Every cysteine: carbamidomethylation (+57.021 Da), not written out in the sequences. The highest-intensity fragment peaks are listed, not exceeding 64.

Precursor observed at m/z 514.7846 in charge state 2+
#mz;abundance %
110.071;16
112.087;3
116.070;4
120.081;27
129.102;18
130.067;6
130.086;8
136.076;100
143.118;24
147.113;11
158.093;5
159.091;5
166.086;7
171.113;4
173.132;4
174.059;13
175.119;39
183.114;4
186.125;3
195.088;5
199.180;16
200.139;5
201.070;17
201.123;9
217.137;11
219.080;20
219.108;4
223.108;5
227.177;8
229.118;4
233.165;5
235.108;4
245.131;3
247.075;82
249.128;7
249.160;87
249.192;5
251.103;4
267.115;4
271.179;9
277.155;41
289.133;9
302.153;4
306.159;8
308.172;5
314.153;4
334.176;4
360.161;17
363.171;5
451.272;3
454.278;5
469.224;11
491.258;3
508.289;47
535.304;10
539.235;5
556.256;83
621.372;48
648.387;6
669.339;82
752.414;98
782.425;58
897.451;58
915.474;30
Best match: LYMLGYIR 99%
Modifications: none
Formula: C49H77N11O11S
Monoisotopic mass: 1027.5525 Da
Share of listed intensity explained: 45%
Bonds covered: 6 of 7
Neutral mass: 1027.555 Da
Stretches of unproven order: Y6-I7
Marked peaks: [(175.12, "y1"), (451.27, "y3"), (508.29, "y4"), (621.37, "y5"), (752.41, "y6"), (915.47, "y7"), (277.16, "b2"), (158.09, "y1-NH3"), (271.18, "y2-NH3"), (491.26, "y4-NH3"), (249.16, "a2"), (143.12, "LG-CO internal"), (171.11, "LG internal"), (217.14, "ML-CO internal"), (245.13, "ML internal"), (302.15, "MLG internal"), (334.18, "LGY internal"), (112.09, "Imm-R-NH3"), (136.08, "Imm-Y")]
Looks chimeric with: MDILSYMR (2+, m/z 514.75): b2 247.08, y2 306.16, b3 360.16, y3 469.22, y4 556.26, y5 669.34, y6 782.43, y7 897.45

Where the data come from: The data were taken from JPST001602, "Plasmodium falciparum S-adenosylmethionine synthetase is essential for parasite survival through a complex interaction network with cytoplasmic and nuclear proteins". Recorded for this sample: organism: Plasmodium falciparum; strain: NF54; extract: streptavidin pull-down of biotinylated proteins; method: nanoLC-MS/MS Orbitrap Exploris 480 DDA positive mode. Digestion enzyme: trypsin. Acquired with HCD fragmentation.